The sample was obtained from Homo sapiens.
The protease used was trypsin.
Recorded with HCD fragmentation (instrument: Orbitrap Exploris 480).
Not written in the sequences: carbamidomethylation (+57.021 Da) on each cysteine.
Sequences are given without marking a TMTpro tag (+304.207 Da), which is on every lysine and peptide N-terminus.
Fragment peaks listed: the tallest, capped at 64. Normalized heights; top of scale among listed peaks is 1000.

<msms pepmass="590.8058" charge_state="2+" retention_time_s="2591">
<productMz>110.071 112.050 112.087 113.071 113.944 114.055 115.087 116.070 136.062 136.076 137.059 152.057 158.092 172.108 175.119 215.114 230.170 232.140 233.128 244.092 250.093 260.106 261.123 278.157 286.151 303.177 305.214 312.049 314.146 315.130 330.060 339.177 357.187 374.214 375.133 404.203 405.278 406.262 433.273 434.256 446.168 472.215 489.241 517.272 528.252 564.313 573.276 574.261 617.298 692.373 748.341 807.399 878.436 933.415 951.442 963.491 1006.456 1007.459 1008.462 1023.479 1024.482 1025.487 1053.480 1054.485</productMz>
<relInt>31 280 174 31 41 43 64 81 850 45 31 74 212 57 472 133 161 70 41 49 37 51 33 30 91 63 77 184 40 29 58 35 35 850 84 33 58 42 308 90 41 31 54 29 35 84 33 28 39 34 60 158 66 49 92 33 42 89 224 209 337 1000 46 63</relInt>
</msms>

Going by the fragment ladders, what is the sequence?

Neutral mass 1179.597 Da (precursor m/z 590.8058, 2+).

Take water plus a proton (19.018) as the start and read the y series from the C-terminus:
y1 175.119: +156.101 = R
y2 232.140: +57.021 = G
y3 303.177: +71.037 = A
y4 374.214: +71.037 = A
y5 489.241: +115.027 = D
y6 617.298: +128.057 = Q
y7 748.341: +131.043 = M
Remaining mass between the last y ion and MH+: 432.26 = Q with the terminal +304.21

Start at 1.007 (a proton) and follow the b series from the N-terminus:
b1 433.273: +432.266 = Q with the terminal +304.21
b2 564.313: +131.040 = M
b3 692.373: +128.060 = Q
b4 807.399: +115.026 = D
b5 878.436: +71.037 = A
Between the last b ion and the whole peptide (MH+ - H2O): 284.16 = a mass that would fit Q + R

matched_peptide = QMQDAAGR; calculated_mass = 1179.599 Da.

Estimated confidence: 0.99
Ions assigned:
m/z 112.087: R-NH3 immonium
m/z 158.092: y1-NH3
m/z 175.119: y1
m/z 215.114: y2-NH3
m/z 232.140: y2
m/z 286.151: y3-NH3
m/z 303.177: y3
m/z 305.214: tag ion
m/z 315.130: int. QDA
m/z 357.187: y4-NH3
m/z 374.214: y4
m/z 375.133: int. MQD
m/z 405.278: a1
m/z 433.273: b1
m/z 446.168: int. MQDA
m/z 472.215: y5-NH3
m/z 489.241: y5
m/z 564.313: b2
m/z 617.298: y6
m/z 692.373: b3
m/z 748.341: y7
m/z 807.399: b4
m/z 878.436: b5